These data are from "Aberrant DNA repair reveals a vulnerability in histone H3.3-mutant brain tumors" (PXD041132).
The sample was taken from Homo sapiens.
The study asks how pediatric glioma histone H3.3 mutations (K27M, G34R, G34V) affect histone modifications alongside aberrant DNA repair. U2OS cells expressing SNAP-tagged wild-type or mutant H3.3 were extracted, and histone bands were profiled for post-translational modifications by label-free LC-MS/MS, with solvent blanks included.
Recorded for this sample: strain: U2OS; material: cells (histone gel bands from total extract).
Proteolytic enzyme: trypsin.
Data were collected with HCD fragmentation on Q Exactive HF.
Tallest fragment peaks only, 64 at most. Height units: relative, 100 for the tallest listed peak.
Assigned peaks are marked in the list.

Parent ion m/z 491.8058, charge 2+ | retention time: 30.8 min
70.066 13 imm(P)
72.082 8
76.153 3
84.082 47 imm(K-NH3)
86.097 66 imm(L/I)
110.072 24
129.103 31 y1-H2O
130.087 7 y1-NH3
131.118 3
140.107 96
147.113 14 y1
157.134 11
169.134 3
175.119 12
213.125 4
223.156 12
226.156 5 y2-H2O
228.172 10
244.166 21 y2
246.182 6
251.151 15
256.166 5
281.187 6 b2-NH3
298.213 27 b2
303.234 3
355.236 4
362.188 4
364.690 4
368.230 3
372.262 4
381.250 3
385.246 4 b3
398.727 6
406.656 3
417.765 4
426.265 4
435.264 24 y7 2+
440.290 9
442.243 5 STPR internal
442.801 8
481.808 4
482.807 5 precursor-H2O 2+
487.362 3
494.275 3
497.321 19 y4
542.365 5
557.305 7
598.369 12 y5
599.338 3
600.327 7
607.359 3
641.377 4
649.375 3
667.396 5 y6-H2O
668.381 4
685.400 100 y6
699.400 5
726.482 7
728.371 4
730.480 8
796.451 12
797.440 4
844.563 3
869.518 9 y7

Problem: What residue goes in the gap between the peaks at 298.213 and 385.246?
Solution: Gap of 87.033 observed, consistent with residue mass 87.032 for serine (S).

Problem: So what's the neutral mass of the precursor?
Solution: 981.597 Da [(m/z − 1.00728) × 2].

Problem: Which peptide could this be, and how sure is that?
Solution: LK[+56.0262]STPRPK (very likely)

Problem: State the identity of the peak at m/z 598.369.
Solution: It is y5 at m/z 598.369: the last 5 residues (TPRPK), charge 1+.

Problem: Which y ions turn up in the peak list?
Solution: y1, y2, y4, y5, y6 and y7.

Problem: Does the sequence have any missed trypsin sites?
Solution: The peptide contains none.